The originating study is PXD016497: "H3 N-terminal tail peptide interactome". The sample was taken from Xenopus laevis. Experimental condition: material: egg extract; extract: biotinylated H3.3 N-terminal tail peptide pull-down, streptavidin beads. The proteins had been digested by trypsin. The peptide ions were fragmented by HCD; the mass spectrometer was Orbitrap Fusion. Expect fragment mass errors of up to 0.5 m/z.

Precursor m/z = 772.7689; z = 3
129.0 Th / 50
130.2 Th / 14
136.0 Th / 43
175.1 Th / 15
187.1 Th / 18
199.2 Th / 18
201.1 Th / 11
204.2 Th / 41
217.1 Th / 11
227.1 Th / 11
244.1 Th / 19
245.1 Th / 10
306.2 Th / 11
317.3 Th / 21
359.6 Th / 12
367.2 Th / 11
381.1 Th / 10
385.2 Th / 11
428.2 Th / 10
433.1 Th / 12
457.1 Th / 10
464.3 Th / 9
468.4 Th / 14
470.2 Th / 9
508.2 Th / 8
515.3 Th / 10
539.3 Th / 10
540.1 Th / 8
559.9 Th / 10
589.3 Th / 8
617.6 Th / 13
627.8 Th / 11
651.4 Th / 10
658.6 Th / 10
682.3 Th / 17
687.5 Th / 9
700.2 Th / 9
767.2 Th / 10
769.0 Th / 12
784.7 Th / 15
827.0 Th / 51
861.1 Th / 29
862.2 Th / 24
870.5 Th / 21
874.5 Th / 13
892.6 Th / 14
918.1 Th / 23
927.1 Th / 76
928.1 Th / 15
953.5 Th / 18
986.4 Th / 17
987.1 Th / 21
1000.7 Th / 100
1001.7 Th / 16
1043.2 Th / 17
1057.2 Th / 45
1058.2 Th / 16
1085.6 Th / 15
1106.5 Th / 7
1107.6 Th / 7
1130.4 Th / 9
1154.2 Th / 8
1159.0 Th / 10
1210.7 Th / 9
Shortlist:
1) LRVIENLDSLRDLDSLFLGK | 99%
Modified residues: none
Chemical formula: C103H174N28O32
Theoretical neutral mass: 2315.2849 Da
Precursor mass error: -0.0 ppm
Backbone bonds with an ion: 10 of 19
Protein match: Protein phosphatase 1 regulatory subunit 7 (ppp1r7.L, A0A974CW24)
Position in protein: 219-238
Species: Xenopus laevis
Residues the ladder does not order: L1-R2, V3-E5, N6-D8, S9-D12, L13-D14
Ions assigned:
204.2,y2
317.3,y3
464.3,y4
892.6,y8
682.3,y12++
136.0,b2++
306.2,b5++
953.5,b8
827.0,b14++
870.5,b15++
927.1,b16++
1000.7,b17++
1057.2,b18++
1085.6,b19++
129.0,y1-H2O
187.1,y2-NH3
874.5,y8-H2O
918.1,y16++ or b16-H2O++
767.2,precursor-H2O+++